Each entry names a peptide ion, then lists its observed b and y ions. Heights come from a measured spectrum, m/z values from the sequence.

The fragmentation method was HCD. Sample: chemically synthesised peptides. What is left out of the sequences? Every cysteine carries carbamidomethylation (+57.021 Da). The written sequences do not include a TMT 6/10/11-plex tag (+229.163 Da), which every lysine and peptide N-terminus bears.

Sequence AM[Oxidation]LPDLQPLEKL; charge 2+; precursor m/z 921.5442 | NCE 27
301.207 = 320 <b1>
448.243 = 290 <b2>
489.360 = 470 <y2>
561.327 = 999 <b3>
618.402 = 130 <y3>
641.384 = 60 <y9^2+>
773.406 = 699 <b5>
828.539 = 959 <y5>
855.997 = 789 <b11^2+>
886.491 = 260 <b6>
956.598 = 170 <y6>
1014.549 = 599 <b7>
1069.682 = 749 <y7>
1224.686 = 70 <b9>
1281.762 = 679 <y9>
1353.729 = 140 <b10>
1394.846 = 110 <y10>

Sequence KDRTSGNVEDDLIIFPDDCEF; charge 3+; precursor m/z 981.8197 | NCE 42
166.086 = 40 <y1>
351.731 = 20 <b2^2+>
429.782 = 20 <b3^2+>
455.159 = 10 <y3>
587.428 = 30 <b1>
609.354 = 60 <b7^2+>
658.888 = 20 <b8^2+>
702.455 = 70 <b2>
723.409 = 60 <b9^2+>
780.923 = 200 <b10^2+>
782.266 = 40 <y6>
838.436 = 999 <b11^2+>
894.978 = 130 <b12^2+>
929.335 = 10 <y7>
951.520 = 40 <b13^2+>
1675.865 = 20 <b11>

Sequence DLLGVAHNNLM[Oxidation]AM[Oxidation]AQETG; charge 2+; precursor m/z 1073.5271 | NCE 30
177.087 = 70 <y2>
306.130 = 30 <y3>
345.197 = 529 <b1>
434.188 = 70 <y4>
458.281 = 310 <b2>
505.225 = 40 <y5>
571.365 = 470 <b3>
582.322 = 739 <b9^2+>
628.387 = 410 <b4>
638.864 = 859 <b10^2+>
652.261 = 70 <y6>
712.382 = 999 <b11^2+>
723.298 = 40 <y7>
727.455 = 819 <b5>
747.900 = 929 <b12^2+>
798.492 = 829 <b6>
821.418 = 789 <b13^2+>
856.937 = 569 <b14^2+>
870.333 = 50 <y8>
920.966 = 390 <b15^2+>
935.551 = 460 <b7>
985.487 = 420 <b16^2+>
1036.011 = 140 <b17^2+>
1049.594 = 290 <b8>
1163.637 = 330 <b9>
1276.721 = 320 <b10>
1423.756 = 130 <b11>
1494.794 = 70 <b12>
1801.857 = 30 <y17>

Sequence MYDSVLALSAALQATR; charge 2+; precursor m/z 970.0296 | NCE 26
175.119 = 130 <y1>
361.211 = 350 <b1>
524.274 = 170 <b2>
588.346 = 90 <y5>
639.301 = 999 <b3>
659.383 = 80 <y6>
726.333 = 140 <b4>
730.421 = 110 <y7>
817.453 = 270 <y8>
825.401 = 290 <b5>
930.537 = 230 <y9>
938.485 = 310 <b6>
1001.574 = 260 <y10>
1009.523 = 290 <b7>
1114.658 = 290 <y11>
1122.607 = 170 <b8>
1209.639 = 90 <b9>
1300.758 = 799 <y13>
1415.785 = 100 <y14>
1578.849 = 240 <y15>

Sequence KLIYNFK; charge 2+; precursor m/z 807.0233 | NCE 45
376.276 = 230 <y1>
488.833 = 20 <b4^2+>
523.344 = 190 <y2>
545.855 = 20 <b5^2+>
587.428 = 999 <b1>
637.387 = 130 <y3>
700.512 = 450 <b2>
800.450 = 180 <y4>
813.596 = 230 <b3>
913.534 = 50 <y5>
976.660 = 90 <b4>
1026.619 = 60 <y6>
1090.703 = 130 <b5>
1237.771 = 10 <b6>

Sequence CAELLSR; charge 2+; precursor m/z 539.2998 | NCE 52
175.119 = 969 <y1>
262.151 = 140 <y2>
375.235 = 80 <y3>
390.201 = 539 <b1>
461.238 = 460 <b2>
488.319 = 140 <y4>
590.281 = 999 <b3>
688.399 = 40 <y6>
703.365 = 130 <b4>

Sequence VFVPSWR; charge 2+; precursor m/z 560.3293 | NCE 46
175.119 = 749 <y1>
329.239 = 679 <b1>
361.198 = 90 <y2>
476.307 = 999 <b2>
545.283 = 280 <y4>
575.375 = 589 <b3>
644.352 = 90 <y5>
672.428 = 20 <b4>
759.460 = 50 <b5>
791.420 = 160 <y6>

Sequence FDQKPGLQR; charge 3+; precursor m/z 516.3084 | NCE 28
175.119 = 190 <y1>
377.239 = 20 <b1>
464.301 = 20 <y6^2+>
489.295 = 480 <b4^2+>
492.266 = 480 <b2>
528.330 = 999 <y7^2+>
537.821 = 20 <b5^2+>
566.332 = 70 <b6^2+>
570.336 = 80 <y5>
585.843 = 60 <y8^2+>
622.874 = 160 <b7^2+>
686.903 = 280 <b8^2+>

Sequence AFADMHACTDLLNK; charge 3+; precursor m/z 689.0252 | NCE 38
301.207 = 90 <b1>
376.276 = 549 <y1>
448.276 = 50 <b2>
451.723 = 460 <b6^2+>
487.242 = 220 <b7^2+>
490.319 = 450 <y2>
519.313 = 70 <b3>
567.257 = 120 <b8^2+>
603.403 = 300 <y3>
617.781 = 20 <b9^2+>
634.340 = 999 <b4>
650.848 = 40 <y9^2+>
675.294 = 440 <b10^2+>
716.487 = 200 <y4>
731.836 = 40 <b11^2+>
765.380 = 739 <b5>
831.514 = 130 <y5>
902.439 = 50 <b6>
932.561 = 130 <y6>
973.476 = 30 <b7>
1092.592 = 120 <y7>
1163.629 = 80 <y8>

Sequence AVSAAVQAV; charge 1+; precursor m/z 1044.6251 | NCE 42
118.086 = 30 <y1>
301.207 = 999 <b1>
400.276 = 599 <b2>
487.308 = 949 <b3>
558.345 = 969 <b4>
629.382 = 689 <b5>
728.450 = 120 <b6>
856.509 = 30 <b7>

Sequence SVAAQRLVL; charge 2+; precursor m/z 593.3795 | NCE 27
132.102 = 30 <y1>
231.170 = 100 <y2>
317.202 = 180 <b1>
416.271 = 180 <b2>
421.756 = 360 <b6^2+>
478.298 = 180 <b7^2+>
487.308 = 190 <b3>
527.832 = 999 <b8^2+>
558.345 = 120 <b4>
686.403 = 80 <b5>
699.451 = 60 <y6>
770.488 = 140 <y7>
869.557 = 90 <y8>

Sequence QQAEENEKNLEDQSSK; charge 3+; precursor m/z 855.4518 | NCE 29
358.229 = 333 <b1>
376.276 = 200 <y1>
463.308 = 133 <y2>
486.287 = 200 <b2>
550.340 = 200 <y3>
557.324 = 67 <b3>
678.398 = 799 <y4>
686.367 = 133 <b4>
708.380 = 200 <b8^2+>
753.930 = 266 <y9^2+>
765.402 = 266 <b9^2+>
793.425 = 333 <y5>
815.410 = 133 <b5>
818.451 = 67 <y10^2+>
821.944 = 200 <b10^2+>
875.473 = 200 <y11^2+>
886.465 = 333 <b11^2+>
922.468 = 266 <y6>
929.453 = 67 <b6>
939.994 = 200 <y12^2+>
943.978 = 999 <b12^2+>
1004.515 = 133 <y13^2+>
1008.008 = 133 <b13^2+>
1035.552 = 133 <y7>
1040.034 = 200 <y14^2+>
1051.524 = 67 <b14^2+>
1058.495 = 200 <b7>
1104.063 = 333 <y15^2+>